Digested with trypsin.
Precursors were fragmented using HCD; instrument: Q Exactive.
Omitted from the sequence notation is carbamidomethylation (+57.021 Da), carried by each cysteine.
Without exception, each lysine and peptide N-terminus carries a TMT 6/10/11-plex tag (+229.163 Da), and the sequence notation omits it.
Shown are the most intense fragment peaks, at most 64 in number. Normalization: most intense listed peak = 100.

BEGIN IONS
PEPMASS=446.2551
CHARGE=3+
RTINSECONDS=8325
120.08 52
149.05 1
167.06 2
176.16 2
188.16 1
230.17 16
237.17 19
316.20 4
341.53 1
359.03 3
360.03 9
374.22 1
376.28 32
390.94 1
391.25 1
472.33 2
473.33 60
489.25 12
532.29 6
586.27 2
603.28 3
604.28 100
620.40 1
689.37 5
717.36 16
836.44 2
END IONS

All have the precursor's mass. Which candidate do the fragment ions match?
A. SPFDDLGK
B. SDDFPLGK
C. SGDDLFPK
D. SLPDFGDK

Best fit: C
Matching b and y ions: 1 for A, 1 for B, 8 for C and 1 for D.

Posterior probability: 99%
Peak annotations: 604.28 b4; 473.33 y2; 120.08 immonium F; 376.28 y1; 237.17 y2(2+); 717.36 b5; 230.17 cleaved tag; 489.25 b3; 689.37 a5; 586.27 b4-H2O; 374.22 b2; 620.40 y3